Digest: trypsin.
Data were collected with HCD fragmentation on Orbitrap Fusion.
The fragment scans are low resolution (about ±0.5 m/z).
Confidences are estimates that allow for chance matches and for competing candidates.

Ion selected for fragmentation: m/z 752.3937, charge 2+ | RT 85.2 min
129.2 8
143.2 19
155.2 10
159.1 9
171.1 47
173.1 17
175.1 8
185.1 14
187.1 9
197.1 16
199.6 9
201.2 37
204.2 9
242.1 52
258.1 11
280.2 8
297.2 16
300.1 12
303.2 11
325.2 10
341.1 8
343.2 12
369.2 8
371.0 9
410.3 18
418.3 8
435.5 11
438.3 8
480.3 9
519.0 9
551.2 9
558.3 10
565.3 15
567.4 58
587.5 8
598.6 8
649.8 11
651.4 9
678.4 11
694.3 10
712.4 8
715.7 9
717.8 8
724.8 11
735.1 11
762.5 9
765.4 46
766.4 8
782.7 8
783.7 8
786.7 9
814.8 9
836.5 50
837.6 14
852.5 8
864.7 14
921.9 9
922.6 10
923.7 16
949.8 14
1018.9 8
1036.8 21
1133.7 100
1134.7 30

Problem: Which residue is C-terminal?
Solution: Arginine (R)

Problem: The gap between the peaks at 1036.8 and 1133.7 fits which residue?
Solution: The step is 96.9; proline (P) has residue mass 97.1 and matches it.

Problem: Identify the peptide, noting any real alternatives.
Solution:
#1 GLAEPSIASLFDGAR | secure

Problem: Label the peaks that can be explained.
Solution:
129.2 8 unknown
143.2 19 a2
155.2 10 unknown
159.1 9 unknown
171.1 47 b2
173.1 17 unknown
175.1 8 y1
185.1 14 unknown
187.1 9 unknown
197.1 16 unknown
199.6 9 unknown
201.2 37 unknown
204.2 9 unknown
242.1 52 b3
258.1 11 unknown
280.2 8 unknown
297.2 16 unknown
300.1 12 unknown
303.2 11 y3
325.2 10 unknown
341.1 8 unknown
343.2 12 a4
369.2 8 unknown
371.0 9 b4
410.3 18 unknown
418.3 8 y4
435.5 11 unknown
438.3 8 unknown
480.3 9 unknown
519.0 9 y10^2+
551.2 9 unknown
558.3 10 unknown
565.3 15 y5
567.4 58 y11^2+
587.5 8 unknown
598.6 8 unknown
649.8 11 unknown
651.4 9 unknown
678.4 11 y6
694.3 10 unknown
712.4 8 unknown
715.7 9 unknown
717.8 8 unknown
724.8 11 unknown
735.1 11 unknown
762.5 9 unknown
765.4 46 y7
766.4 8 y7 isotope
782.7 8 unknown
783.7 8 unknown
786.7 9 unknown
814.8 9 unknown
836.5 50 y8
837.6 14 y8 isotope
852.5 8 unknown
864.7 14 unknown
921.9 9 unknown
922.6 10 unknown
923.7 16 unknown
949.8 14 y9
1018.9 8 unknown
1036.8 21 y10
1133.7 100 y11
1134.7 30 y11 isotope